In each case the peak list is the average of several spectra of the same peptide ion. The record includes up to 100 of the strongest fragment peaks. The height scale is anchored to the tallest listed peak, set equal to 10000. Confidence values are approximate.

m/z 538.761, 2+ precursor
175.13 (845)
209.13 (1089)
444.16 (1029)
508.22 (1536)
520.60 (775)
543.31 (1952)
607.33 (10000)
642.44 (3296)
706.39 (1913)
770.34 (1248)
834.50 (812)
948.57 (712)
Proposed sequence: GANQVVM(ox)GER 0.99
Modifications: oxidation on M7 | Formula: C42H73N15O16S | Explained intensity: 63% | Protein: Putative cation/proton antiporter YbaL (ybaL, P39830) | Species: Escherichia coli
Annotated peaks: 175.13 is y1, 508.22 is y4, 607.33 is y5, 706.39 is y6, 834.50 is y7, 948.57 is y8

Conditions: Organism(s): Escherichia coli. Fragmentation technique: HCD. Expect fragment mass errors of up to 0.5 m/z.